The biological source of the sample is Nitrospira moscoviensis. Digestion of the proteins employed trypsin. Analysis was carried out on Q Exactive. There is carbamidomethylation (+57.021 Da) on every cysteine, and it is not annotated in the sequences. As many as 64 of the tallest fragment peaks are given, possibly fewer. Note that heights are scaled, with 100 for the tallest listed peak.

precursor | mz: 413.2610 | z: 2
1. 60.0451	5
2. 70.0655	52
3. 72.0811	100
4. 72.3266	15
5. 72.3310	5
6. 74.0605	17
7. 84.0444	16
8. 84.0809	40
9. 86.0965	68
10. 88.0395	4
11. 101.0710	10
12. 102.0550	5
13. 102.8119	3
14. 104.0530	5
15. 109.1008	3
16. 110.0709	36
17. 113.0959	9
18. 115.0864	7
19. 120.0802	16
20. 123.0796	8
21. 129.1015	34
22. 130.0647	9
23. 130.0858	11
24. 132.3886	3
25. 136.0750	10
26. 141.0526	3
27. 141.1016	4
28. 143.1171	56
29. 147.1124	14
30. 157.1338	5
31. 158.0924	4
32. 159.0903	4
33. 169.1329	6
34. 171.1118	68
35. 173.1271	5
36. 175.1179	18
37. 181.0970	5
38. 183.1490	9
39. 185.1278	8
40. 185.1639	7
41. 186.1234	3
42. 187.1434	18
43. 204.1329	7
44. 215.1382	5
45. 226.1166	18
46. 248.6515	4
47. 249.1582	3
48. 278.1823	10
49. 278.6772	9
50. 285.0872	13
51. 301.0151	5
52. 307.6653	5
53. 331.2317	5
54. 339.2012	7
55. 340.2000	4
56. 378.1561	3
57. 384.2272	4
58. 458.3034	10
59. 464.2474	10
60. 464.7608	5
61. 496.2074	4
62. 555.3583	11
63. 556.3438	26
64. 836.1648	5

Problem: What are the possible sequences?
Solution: AVVPQLAK
Match probability: 85%

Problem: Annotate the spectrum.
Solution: 147.1124 y1, 331.2317 y3, 556.3438 y5, 278.6772 y5²⁺, 171.1118 b2, 129.1015 y1-H2O, 130.0858 y1-NH3, 143.1171 a2, 157.1338 LA-CO internal, 185.1278 LA internal, 226.1166 PQ internal, 339.2012 PQL internal, 70.0655 P immonium, 72.0811 V immonium, 84.0444 Q-NH3 immonium, 84.0809 K-NH3 immonium, 86.0965 L/I immonium, 101.0710 Q immonium